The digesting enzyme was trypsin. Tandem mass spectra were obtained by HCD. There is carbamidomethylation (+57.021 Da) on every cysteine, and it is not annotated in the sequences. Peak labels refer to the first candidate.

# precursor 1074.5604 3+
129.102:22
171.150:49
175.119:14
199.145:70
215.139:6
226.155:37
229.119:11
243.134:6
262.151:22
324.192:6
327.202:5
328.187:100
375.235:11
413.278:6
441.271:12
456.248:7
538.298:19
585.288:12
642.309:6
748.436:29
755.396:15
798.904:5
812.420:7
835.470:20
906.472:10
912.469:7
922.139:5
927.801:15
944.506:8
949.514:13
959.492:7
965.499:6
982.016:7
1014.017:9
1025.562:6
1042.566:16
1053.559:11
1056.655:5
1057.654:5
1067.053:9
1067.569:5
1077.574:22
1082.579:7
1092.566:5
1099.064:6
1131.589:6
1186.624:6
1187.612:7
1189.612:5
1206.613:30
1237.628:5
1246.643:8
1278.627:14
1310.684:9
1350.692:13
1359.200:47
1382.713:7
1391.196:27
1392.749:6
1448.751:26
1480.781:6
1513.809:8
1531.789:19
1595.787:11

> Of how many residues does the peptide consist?
It contains 29 residues.

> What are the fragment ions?
175.12 -> y1 +R | 262.15 -> y2 +S | 375.24 -> y3 +I | 538.30 -> y4 +Y | 748.44 -> y6 +PI | 835.47 -> y7 +S | 949.51 -> y8 +N | 1077.57 -> y9 +Q | 1206.61 -> y10 +E | 1448.75 -> y13 +GGK | 1595.79 -> y14 +M[Oxidation] | 1014.02 -> y18^2 | 1099.06 -> y20^2 +GL | 1278.63 -> y23^2 +TEE | 1391.20 -> y25^2 +PK | 965.50 -> y26^3 +L | 199.15 -> b2 +VV | 328.19 -> b3 +E | 441.27 -> b4 +L | 1025.56 -> b9 | 1082.58 -> b10 +G | 1513.81 -> b14 | 1237.63 -> b23^2 | 1480.78 -> b27^2 | 1531.79 -> y14-CH4SO | 1067.05 -> y20-CH4SO^2 | 1359.20 -> y25-CH4SO^2 | 1382.71 -> b13-NH3 | 171.15 -> a2 | 413.28 -> a4 | 215.14 -> int EL-CO | 226.16 -> int PK | 229.12 -> int VE | 243.13 -> int EL | 327.20 -> int PKT | 456.25 -> int PKTE | 585.29 -> int PKTEE | 642.31 -> int PKTEEG

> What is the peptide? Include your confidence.
VVELPKTEEGLGFNIM[Oxidation]GGKEQNSPIYISR
Assignment confidence: confident